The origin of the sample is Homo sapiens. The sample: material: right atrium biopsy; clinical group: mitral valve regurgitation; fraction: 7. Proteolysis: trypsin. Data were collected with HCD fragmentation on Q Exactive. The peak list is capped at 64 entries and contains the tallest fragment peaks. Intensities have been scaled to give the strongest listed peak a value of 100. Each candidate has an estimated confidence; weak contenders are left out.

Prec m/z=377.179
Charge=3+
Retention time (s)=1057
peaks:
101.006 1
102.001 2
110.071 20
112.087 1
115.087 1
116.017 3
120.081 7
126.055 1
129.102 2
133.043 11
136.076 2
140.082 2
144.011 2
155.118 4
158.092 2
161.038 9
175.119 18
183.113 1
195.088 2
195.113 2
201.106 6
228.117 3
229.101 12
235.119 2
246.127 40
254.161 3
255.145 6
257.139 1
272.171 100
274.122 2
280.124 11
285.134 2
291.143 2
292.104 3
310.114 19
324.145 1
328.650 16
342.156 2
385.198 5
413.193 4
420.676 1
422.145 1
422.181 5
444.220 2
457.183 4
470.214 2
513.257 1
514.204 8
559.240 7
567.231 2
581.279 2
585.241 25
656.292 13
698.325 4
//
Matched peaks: y1 at 175.12, y2 at 272.17, y4 at 444.22, y5 at 581.28, y5 2+ at 291.14, b2 at 274.12, y1-NH3 at 158.09, y2-H2O at 254.16, y2-NH3 at 255.15, b8-H2O 2+ at 420.68, a1 at 133.04, a2 at 246.13, int. HG at 195.09, int. FH-CO at 257.14, int. FH at 285.13, int. HGD at 310.11, int. GFH at 342.16, int. AGFH at 413.19, int. FHGD at 457.18, imm. H at 110.07, imm. R-NH3 at 112.09, imm. F at 120.08
First choice: C(cam)IAGFHGDPR
Reliability: very strong
Elemental formula: C48H72N16O14S | Calculated monoisotopic mass: 1128.5135 Da | Matched intensity: 61% | Cleavages seen: 5 of 9 | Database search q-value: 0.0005 | Protein match: Laminin subunit beta-2 (LAMB2, P55268) | Precursor neutral mass: 1128.515 Da